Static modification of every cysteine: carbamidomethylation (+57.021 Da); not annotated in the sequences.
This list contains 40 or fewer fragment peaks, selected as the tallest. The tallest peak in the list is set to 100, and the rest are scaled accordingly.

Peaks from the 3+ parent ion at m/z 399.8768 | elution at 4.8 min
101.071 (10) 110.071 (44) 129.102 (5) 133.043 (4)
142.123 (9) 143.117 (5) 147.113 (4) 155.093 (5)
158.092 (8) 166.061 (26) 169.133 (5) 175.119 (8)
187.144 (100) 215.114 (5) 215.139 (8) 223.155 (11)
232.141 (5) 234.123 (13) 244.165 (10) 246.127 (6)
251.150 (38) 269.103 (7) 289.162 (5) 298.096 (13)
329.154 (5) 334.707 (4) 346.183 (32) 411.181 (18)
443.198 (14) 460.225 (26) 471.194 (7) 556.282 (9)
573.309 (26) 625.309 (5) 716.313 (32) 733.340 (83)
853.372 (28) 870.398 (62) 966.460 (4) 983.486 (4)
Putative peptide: TIIHCLNGGGR, 99%
Modifications: only the fixed ones
Elemental formula: C49H84N18O15S
Calculated mass: 1196.6084 Da
Precursor mass error: +0.1 ppm
Intensity explained: 84%
Bond coverage: 9 of 10
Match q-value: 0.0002
Observed mass: 1196.609 Da
Residues the ladder does not order: T1-I2
What each peak is: 110.071 -> Imm-H, 133.043 -> Imm-C(cam), 158.092 -> y1-NH3+, 175.119 -> y1+, 187.144 -> a2+, 215.114 -> y2-NH3+, 215.139 -> b2+, 223.155 -> int IH-CO, 232.141 -> y2+, 251.150 -> int IH, 289.162 -> y3+, 298.096 -> int HC, 329.154 -> y4-NH3+, 346.183 -> y4+, 411.181 -> int IHC, 443.198 -> y5-NH3+, 460.225 -> y5+, 556.282 -> y6-NH3+, 573.309 -> y6+, 625.309 -> b5+, 716.313 -> y7-NH3+, 733.340 -> y7+, 853.372 -> y8-NH3+, 870.398 -> y8+, 966.460 -> y9-NH3+, 983.486 -> y9+

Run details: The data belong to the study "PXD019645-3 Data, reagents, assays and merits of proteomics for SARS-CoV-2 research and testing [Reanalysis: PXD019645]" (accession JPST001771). Recorded for this sample: material: cells. The proteins were cleaved with trypsin. Measurements were performed with Orbitrap Fusion Lumos as the instrument.